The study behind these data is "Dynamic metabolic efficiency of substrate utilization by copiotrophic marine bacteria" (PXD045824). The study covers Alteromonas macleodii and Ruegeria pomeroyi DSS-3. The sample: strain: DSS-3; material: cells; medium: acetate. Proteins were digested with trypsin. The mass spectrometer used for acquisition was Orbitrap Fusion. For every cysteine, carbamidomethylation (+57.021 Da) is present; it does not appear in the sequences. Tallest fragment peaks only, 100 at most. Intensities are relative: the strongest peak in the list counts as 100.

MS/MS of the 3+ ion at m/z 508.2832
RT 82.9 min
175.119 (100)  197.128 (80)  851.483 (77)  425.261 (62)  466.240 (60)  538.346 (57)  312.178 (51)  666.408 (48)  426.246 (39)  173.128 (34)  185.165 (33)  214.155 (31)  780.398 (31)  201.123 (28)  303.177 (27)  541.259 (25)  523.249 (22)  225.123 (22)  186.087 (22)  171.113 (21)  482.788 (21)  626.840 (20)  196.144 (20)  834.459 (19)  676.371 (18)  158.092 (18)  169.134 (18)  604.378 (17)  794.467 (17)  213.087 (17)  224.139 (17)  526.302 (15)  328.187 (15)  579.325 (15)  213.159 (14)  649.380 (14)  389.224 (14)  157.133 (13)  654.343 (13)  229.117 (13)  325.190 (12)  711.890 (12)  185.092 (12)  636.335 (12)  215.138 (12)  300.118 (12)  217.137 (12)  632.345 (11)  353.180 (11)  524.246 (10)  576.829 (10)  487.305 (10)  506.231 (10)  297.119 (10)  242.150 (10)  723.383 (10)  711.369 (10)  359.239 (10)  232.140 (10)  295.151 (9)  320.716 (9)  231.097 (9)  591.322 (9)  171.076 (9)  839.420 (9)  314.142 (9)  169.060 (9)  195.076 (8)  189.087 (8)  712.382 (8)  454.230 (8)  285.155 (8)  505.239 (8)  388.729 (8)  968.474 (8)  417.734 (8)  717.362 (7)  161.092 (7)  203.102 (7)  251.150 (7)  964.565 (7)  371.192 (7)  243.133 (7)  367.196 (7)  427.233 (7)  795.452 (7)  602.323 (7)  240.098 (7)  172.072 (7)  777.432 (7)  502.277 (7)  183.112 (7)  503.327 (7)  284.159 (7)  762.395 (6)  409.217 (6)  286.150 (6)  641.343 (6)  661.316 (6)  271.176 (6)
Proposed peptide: QLETSIGQQLLHR 0.99
Elemental formula: C65H111N21O21
Explained intensity: 58%
Bond coverage: 11 of 12
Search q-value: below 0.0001
Measured neutral mass: 1521.828 Da
Residues the ladder does not order: Q1-L2
Fragment assignments:
y1-NH3+ 158.092
int. TS-CO 161.092
int. TS-H2O 171.076
int. IG 171.113
int. SI-CO 173.128
y1+ 175.119
int. SI-H2O 183.112
int. GQ 186.087
int. TS 189.087
int. SI 201.123
int. ET-CO 203.102
int. ET-H2O 213.087
a2+ 214.155
int. LE-CO 215.138
b2-H2O+ 224.139
b2-NH3+ 225.123
int. ET 231.097
b2+ 242.150
int. LE 243.133
int. LH 251.150
y2-NH3+ 295.151
y2+ 312.178
y5-NH3++ 325.190
b3-H2O+ 353.180
b3+ 371.192
y6-NH3++ 389.224
y7-NH3++ 417.734
y3+ 425.261
y7++ 426.246
b4-H2O+ 454.230
y8++ 482.788
precursor-H2O+++ 502.277
y9++ 526.302
y4+ 538.346
b5-H2O+ 541.259
y10++ 576.829
y11-H2O++ 632.345
y11++ 641.343
y5-NH3+ 649.380
b6-H2O+ 654.343
y5+ 666.408
b7-H2O+ 711.369
y6-NH3+ 777.432
y6+ 794.467
y7-NH3+ 834.459
b8-H2O+ 839.420
y7+ 851.483
y8+ 964.565
b9-NH3+ 968.474